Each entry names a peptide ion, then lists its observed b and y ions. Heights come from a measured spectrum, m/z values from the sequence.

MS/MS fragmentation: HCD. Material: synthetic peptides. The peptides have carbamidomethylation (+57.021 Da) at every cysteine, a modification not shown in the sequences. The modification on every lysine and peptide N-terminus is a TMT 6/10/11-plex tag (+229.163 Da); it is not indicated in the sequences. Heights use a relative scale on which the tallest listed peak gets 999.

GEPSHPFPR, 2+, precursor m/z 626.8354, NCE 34
175.119; 120 y1 | 272.172; 320 y2 | 287.192; 130 b1 | 369.193; 340 b5++ | 416.234; 919 b2 | 417.719; 150 b6++ | 491.253; 380 b7++ | 513.287; 50 b3 |
516.293; 400 y4 | 600.319; 240 b4 | 653.352; 90 y5 | 737.378; 669 b5 | 834.431; 60 b6 | 837.437; 999 y7 | 966.479; 70 y8 | 981.499; 220 b7 |
1078.552; 80 b8

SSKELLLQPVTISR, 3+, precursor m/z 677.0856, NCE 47
175.119; 480 y1 | 262.151; 120 y2 | 317.202; 120 b1 | 375.235; 80 y3 | 381.250; 60 b3++ | 404.234; 80 b2 | 445.771; 999 b4++ | 476.283; 160 y4 |
502.313; 779 b5++ | 558.855; 599 b6++ | 575.351; 110 y5 | 615.397; 210 b7++ | 672.404; 350 y6 | 679.426; 110 b8++ | 761.492; 30 b3 | 800.462; 60 y7 |
890.535; 100 b4 | 913.547; 80 y8 | 1003.619; 60 b5 | 1026.631; 40 y9 | 1116.703; 20 b6 | 1139.715; 30 y10

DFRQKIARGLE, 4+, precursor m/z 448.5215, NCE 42
148.060; 140 y1 | 261.145; 20 y2 | 324.687; 50 b3++ | 345.197; 999 b1 | 378.566; 30 b5+++ | 388.716; 10 b4++ | 416.261; 110 b6+++ | 433.940; 20 y9+++ |
474.267; 40 y4 | 482.963; 290 y10+++ | 492.266; 100 b2 | 508.327; 110 y7++ | 545.304; 200 y5 | 567.345; 10 b5++ | 572.356; 160 y8++ | 623.887; 10 b6++ |
648.367; 40 b3 | 658.388; 160 y6 | 659.406; 80 b7++ | 776.425; 40 b4

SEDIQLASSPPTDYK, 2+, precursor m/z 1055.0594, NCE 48
317.202; 140 b1 | 376.276; 90 y1 | 446.245; 160 b2 | 539.339; 110 y2 | 561.272; 999 b3 | 654.366; 10 y3 | 674.356; 130 b4 | 755.414; 10 y4 |
802.414; 160 b5 | 852.466; 20 y5 | 915.498; 30 b6 | 949.519; 10 y6

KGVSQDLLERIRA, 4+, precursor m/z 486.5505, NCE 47
246.156; 120 y2 | 253.161; 120 y6+++ | 258.174; 120 y4++ | 294.218; 100 b1++ | 322.728; 250 b2++ | 359.240; 140 y3 | 372.263; 380 b3++ | 379.238; 50 y6++ |
415.779; 390 b4++ | 435.780; 240 y7++ | 479.808; 220 b5++ | 515.341; 40 y4 | 537.321; 999 b6++ | 557.322; 60 y9++ | 593.863; 20 b7++ | 600.838; 20 y10++ |
644.384; 40 y5 | 650.405; 20 b8++ | 678.883; 20 y12++ | 757.468; 50 y6 | 870.552; 30 y7

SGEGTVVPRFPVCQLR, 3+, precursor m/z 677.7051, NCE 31
175.119; 999 y1 | 556.817; 500 b9++ | 586.821; 250 y9++ | 630.351; 500 b10++ | 661.335; 500 b5 | 728.411; 500 b12++ | 760.404; 749 b6 | 764.924; 749 y13++ |
772.413; 500 y6 | 808.427; 250 b13++ | 857.956; 250 y15++ | 859.472; 500 b7 | 872.456; 749 b14++ | 919.482; 500 y7 | 928.998; 999 b15++

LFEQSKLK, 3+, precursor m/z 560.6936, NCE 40
343.254; 999 b1 | 376.276; 809 y1 | 423.812; 80 y3++ | 467.328; 210 y4++ | 489.360; 559 y2 | 490.323; 370 b2 | 531.358; 350 y5++ | 595.879; 330 y6++ |
596.361; 380 b6++ | 619.365; 529 b3 | 652.903; 150 b7++ | 669.413; 879 y7++ | 747.424; 370 b4 | 834.456; 180 b5 | 846.618; 70 y3 | 933.650; 160 y4 |
1061.708; 80 y5 | 1190.751; 70 y6 | 1191.714; 50 b6 | 1337.819; 60 y7

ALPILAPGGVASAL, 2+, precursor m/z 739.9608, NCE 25
203.139; 30 y2 | 290.171; 30 y3 | 361.208; 30 y4 | 414.291; 60 b2 | 624.428; 60 b4 | 671.372; 230 y8 | 737.512; 170 b5 | 742.409; 40 y9 |
808.549; 999 b6 | 962.624; 20 b8 | 1019.645; 60 b9 | 1118.714; 60 b10 | 1189.751; 40 b11

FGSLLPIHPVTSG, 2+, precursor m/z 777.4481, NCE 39
163.071; 30 y2 | 264.119; 160 y3 | 363.187; 20 y4 | 377.239; 50 b1 | 434.260; 30 b2 | 460.240; 210 y5 | 521.292; 180 b3 | 547.832; 170 b8++ |
596.358; 50 b9++ | 597.299; 30 y6 | 634.376; 519 b4 | 645.892; 30 b10++ | 747.460; 999 b5 | 807.436; 20 y8 | 844.513; 150 b6 | 957.597; 420 b7 |
1094.656; 70 b8

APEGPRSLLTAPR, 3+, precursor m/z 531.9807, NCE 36
175.119; 270 y1 | 272.172; 90 y2 | 301.207; 280 b1 | 343.209; 60 y3 | 398.260; 20 b2 | 419.243; 110 b6++ | 444.257; 210 y4 | 462.759; 40 b7++ |
505.809; 70 y9++ | 519.301; 70 b8++ | 527.303; 529 b3 | 534.320; 999 y10++ | 557.341; 220 y5 | 575.843; 110 b9++ | 584.324; 190 b4 | 626.367; 310 b10++ |
647.367; 260 y12++ | 661.885; 340 b11++ | 670.425; 110 y6 | 710.411; 90 b12++ | 757.457; 230 y7

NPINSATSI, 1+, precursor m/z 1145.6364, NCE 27
344.213; 999 b1 | 441.266; 130 b2 | 554.350; 709 b3 | 592.294; 20 y6 | 668.393; 529 b4 | 755.425; 440 b5 | 802.430; 569 y8 | 826.462; 699 b6 |
927.510; 609 b7 | 1014.542; 390 b8

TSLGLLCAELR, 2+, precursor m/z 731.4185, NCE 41
175.119; 999 y1 | 288.203; 599 y2 | 331.218; 200 b1 | 417.246; 40 y3 | 418.250; 260 b2 | 488.283; 70 y4 | 531.334; 140 b3 | 588.355; 519 b4 |
648.313; 60 y5 | 701.440; 559 b5 | 761.397; 70 y6 | 814.524; 260 b6 | 874.482; 40 y7 | 931.503; 140 y8 | 974.554; 90 b7 | 1044.587; 60 y9 |
1045.591; 80 b8 | 1131.619; 130 y10 | 1174.634; 60 b9

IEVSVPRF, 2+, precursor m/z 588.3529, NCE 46
166.086; 60 y1 | 343.254; 390 b1 | 419.240; 250 y3 | 472.297; 999 b2 | 505.813; 40 b7++ | 518.309; 60 y4 | 571.365; 649 b3 | 605.341; 70 y5 |
658.397; 979 b4 | 704.409; 210 y6 | 757.466; 110 b5 | 833.452; 120 y7